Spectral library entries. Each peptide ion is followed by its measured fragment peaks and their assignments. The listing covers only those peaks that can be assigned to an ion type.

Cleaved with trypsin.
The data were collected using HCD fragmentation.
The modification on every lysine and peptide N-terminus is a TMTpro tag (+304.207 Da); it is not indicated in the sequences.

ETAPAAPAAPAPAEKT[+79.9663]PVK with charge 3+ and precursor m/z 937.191
169.096:17 (int AP)
240.132:27 (int APA)
305.212:15 (tag ion)
408.221:10 (int PAAPA)
434.254:35 (b1)
451.317:39 (y1)
479.258:10 (int PAAPAA)
535.301:31 (b2)
578.343:14 (a3)
588.327:14 (b3-H2O)
606.338:88 (b3)
647.437:73 (y3)
730.458:25 (y8-H3PO4++)
774.427:38 (b5)
779.443:11 (y8++)
814.498:25 (y10-H3PO4++)
817.469:11 (a6)
845.463:100 (b6)
904.530:11 (precursor-H3PO4+++)
934.061:10 (y13-H3PO4++)
934.564:14 (y13-H3PO4++ isotope)
1013.552:17 (b8)
1033.076:14 (b16-H3PO4++)
1084.588:32 (b9)
1252.678:10 (b11)
1253.680:11 (b11 isotope)
1459.904:10 (y8-H3PO4)
1460.904:11 (y8-H3PO4 isotope)
1627.989:12 (y10-H3PO4)
Match confidence: confident